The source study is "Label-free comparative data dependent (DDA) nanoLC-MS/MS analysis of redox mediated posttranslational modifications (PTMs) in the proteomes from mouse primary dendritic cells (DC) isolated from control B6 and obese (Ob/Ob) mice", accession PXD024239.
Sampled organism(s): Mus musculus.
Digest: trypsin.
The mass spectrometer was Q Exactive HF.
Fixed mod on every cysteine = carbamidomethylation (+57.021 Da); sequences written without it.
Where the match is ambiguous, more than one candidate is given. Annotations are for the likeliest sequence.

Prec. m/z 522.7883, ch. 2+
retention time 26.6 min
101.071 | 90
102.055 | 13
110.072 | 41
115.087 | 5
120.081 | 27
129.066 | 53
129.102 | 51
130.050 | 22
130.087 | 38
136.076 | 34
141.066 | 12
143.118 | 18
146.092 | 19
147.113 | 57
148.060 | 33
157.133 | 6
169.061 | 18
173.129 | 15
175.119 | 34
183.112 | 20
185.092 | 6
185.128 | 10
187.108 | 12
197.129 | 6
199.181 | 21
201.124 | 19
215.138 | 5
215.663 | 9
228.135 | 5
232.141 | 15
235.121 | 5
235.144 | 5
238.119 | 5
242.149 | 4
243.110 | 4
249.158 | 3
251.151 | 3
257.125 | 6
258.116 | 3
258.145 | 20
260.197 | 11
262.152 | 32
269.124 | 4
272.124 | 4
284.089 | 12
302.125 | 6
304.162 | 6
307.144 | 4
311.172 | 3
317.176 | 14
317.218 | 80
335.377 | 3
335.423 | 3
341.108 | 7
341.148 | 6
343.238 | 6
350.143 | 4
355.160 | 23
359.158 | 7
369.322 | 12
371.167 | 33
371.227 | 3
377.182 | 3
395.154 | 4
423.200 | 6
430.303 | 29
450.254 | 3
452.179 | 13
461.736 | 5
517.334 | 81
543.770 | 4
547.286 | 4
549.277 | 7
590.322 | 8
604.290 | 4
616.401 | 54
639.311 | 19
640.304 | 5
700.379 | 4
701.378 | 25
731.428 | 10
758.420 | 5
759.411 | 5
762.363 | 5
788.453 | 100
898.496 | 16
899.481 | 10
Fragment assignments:
m/z 147.113: y1+
m/z 260.197: y2+
m/z 317.218: y3+
m/z 430.303: y4+
m/z 517.334: y5+
m/z 616.401: y6+
m/z 731.428: y7+
m/z 788.453: y8+
m/z 129.066: b2+
m/z 257.125: b3+
m/z 129.102: y1-H2O+
m/z 130.087: y1-NH3+
m/z 898.496: y9-H2O+
m/z 899.481: y9-NH3+
m/z 101.071: a2+
m/z 173.129: int(SI-CO)
m/z 183.112: int(SI-H2O)
m/z 187.108: int(VS)
m/z 201.124: int(SI)
m/z 243.110: int(GQG)
m/z 258.145: int(SIG)
m/z 272.124: int(GDV)
m/z 359.158: int(GDVS)
m/z 371.227: int(SIGI)
Sequence: AGQGDVSIGIK
P(correct): 99%
Modifications: none; Elemental formula: C44H77N13O16; Theoretical neutral mass: 1043.5611 Da; Explained intensity: 53%; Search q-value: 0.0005; Residues whose order the peaks leave open: A1-G2